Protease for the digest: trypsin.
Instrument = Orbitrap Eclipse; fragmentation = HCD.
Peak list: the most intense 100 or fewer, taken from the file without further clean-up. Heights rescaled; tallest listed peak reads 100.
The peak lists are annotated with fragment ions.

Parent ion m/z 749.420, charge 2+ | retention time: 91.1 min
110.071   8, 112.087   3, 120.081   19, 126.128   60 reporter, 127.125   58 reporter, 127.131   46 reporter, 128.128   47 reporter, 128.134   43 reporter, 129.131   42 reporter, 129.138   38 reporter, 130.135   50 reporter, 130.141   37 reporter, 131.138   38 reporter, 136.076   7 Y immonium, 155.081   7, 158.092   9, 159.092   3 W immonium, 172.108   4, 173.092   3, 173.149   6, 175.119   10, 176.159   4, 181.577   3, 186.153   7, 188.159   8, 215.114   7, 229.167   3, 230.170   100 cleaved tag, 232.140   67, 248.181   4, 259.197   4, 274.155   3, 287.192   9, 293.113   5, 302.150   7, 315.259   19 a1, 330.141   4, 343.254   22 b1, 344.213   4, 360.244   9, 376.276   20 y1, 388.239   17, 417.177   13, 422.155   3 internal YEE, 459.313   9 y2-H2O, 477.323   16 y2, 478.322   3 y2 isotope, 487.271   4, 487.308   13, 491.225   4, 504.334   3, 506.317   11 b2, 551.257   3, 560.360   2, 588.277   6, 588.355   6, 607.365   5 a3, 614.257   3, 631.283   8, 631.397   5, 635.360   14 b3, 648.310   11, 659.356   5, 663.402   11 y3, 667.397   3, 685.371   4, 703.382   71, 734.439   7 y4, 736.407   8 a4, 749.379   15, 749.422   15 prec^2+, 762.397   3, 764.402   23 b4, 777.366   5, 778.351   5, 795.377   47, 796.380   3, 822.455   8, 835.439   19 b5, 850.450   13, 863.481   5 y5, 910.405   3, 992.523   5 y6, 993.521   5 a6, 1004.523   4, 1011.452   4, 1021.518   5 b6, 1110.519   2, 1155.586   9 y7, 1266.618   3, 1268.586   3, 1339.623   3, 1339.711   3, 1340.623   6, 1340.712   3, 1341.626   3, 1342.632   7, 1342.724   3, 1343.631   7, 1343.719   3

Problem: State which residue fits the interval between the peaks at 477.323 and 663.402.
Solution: Gap 186.079: tryptophan (W), residue mass 186.079.

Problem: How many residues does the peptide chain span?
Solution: 8 residues in total.

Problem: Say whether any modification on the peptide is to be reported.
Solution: Yes, this peptide has a TMT 6/10/11-plex tag on the N-terminus and a TMT 6/10/11-plex tag on K8.

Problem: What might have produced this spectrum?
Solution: [TMT6plex]-IYEEAWTK[TMT6plex]
How sure: firm
Probably mixed in: [TMT6plex]-GTVTDFPGFDGR, 2+, precursor 749.38. Ions: y1 at 175.119, y2 at 232.140, b2 at 388.239, b3 at 487.308, y5 at 551.257, b4 at 588.355, y6 at 648.310, b5 at 703.382, y7 at 795.377, b6 at 850.450, y8 at 910.405, b8 at 1004.523, y9 at 1011.452, y10 at 1110.519, b10 at 1266.618